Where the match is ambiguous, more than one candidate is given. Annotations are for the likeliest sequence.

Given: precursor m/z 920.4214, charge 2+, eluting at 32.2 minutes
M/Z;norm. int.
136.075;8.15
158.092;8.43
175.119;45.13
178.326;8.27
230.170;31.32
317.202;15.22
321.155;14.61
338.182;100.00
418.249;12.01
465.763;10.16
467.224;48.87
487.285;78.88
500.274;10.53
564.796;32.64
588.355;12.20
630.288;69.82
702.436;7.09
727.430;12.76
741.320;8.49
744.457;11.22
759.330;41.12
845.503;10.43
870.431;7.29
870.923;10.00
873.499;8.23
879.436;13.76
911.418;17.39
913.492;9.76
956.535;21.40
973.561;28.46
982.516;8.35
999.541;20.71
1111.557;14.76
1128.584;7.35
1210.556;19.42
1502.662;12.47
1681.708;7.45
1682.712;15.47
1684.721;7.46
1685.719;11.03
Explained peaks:
ion	m/z
y1 +R	175.12
y2 +Y	338.18
y3 +E	467.22
y4 +Y	630.29
y5 +E	759.33
b1 +(+229.16)-S	317.20
b2 +T	418.25
b4 +GL	588.36
b5 +R	744.46
b6 +E	873.50
b7++ +G	465.76
b9 +C(+47.98)E	1210.56
b11 +YE	1502.66
y1-NH3	158.09
y2-NH3	321.16
y5-H2O	741.32
b5-NH3	727.43
b7-NH3	913.49
a6	845.50
prec-H2O++	911.42
immonium Y	136.08
cleaved tag	230.17
Rank 1: (+229.16)-STGLREGC(+47.98)EYEYR (confidence 90%)
Modifications: a TMT 6/10/11-plex tag on the N-terminus and trioxidation on C8
Elemental formula: C73[13C]4H119N20[15N]O29S
Calculated monoisotopic mass: 1838.8308 Da
Explained intensity: 63%
From protein: Titin (Ttn, A2ASS6)
Location: 27833-27845
Protein's organism: Mus musculus
Stretches of unproven order: G3-L4

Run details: The origin of the sample is Mus musculus. The sample: strain: C57BL/6J; material: quadriceps muscle; extract: TiO2 phosphopeptide enrichment (acetyl-lysine flow-through); sex: female; mixed groups: young, aged, aged + Corylin, pooled reference. Protein digestion was performed with trypsin. Acquisition instrument: Orbitrap Fusion Lumos.